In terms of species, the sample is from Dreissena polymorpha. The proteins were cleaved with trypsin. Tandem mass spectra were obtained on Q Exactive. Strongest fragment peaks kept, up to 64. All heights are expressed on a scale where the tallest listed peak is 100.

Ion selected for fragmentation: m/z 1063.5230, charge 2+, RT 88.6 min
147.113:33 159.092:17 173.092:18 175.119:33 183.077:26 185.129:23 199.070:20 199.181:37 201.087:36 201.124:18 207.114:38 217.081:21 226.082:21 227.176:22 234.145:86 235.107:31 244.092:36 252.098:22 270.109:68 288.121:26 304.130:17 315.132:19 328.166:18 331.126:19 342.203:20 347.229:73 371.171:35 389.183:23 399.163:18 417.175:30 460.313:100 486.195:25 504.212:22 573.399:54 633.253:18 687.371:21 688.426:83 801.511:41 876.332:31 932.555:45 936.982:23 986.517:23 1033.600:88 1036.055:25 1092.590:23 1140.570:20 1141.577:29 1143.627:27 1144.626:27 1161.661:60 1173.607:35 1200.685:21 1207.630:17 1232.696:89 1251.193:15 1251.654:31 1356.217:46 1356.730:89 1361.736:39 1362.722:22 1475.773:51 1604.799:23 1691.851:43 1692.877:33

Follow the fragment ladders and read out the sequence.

The precursor is at m/z 1063.5230, its charge is 2+, and its neutral mass is 2125.031 Da.

y ions in order from the C-terminus, measured from water plus a proton (19.018):
y1 147.113: +128.095 = K
y2 234.145: +87.032 = S
y3 347.229: +113.084 = L/I
y4 460.313: +113.084 = L/I
y5 573.399: +113.086 = L/I
y6 688.426: +115.027 = D
y7 801.511: +113.085 = L/I
y8 932.555: +131.044 = M
y9 1033.600: +101.045 = T
y10 1161.661: +128.061 = Q
y11 1232.696: +71.035 = A
y12 1361.736: +129.040 = E
y13 1475.773: +114.037 = N
y15 1691.851: +216.078 = possibly D + T, or E + S
Beyond the last y ion, up to the whole peptide (MH+): 434.19 = a gap, not read here

Stepping through the b ions from the N-terminus, beginning from a proton (1.007):
b2 201.087: +200.080 = possibly A + E
b3 288.121: +87.034 = S

Across the two ladders, b 288.121 to the complement of y 1691.851: 147.07 = F

What the steps support is [200.080 Da]SF[216.078 Da]NEAQTMLDLLLSK; they leave the rest open. Any L could be I.

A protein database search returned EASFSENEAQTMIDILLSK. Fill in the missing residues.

Gap 200.080 -> EA (200.080)
Gap 216.078 -> SE (216.075)
Its calculated mass is 2125.025 Da, and the precursor gives 2125.031.

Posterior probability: 0.99
What each peak is: {"y1": 147.11, "y2": 234.15, "y3": 347.23, "y4": 460.31, "y5": 573.40, "y6": 688.43, "y7": 801.51, "y8": 932.56, "y9": 1033.60, "y10": 1161.66, "y11": 1232.70, "y12": 1361.74, "y13": 1475.77, "y15": 1691.85, "b2": 201.09, "b3": 288.12, "y10-NH3": 1144.63, "b2-H2O": 183.08, "b3-H2O": 270.11, "b4-H2O": 417.18, "b5-H2O": 504.21, "b6-H2O": 633.25, "b8-H2O": 876.33, "a2": 173.09, "internal SE-H2O": 199.07, "internal IL-CO": 199.18, "internal LS": 201.12, "internal SF-CO": 207.11, "internal SE": 217.08, "internal EN-H2O": 226.08, "internal IL": 227.18, "internal SF": 235.11, "internal EN": 244.09, "internal NEA": 315.13, "internal SEN": 331.13, "internal IDI": 342.20}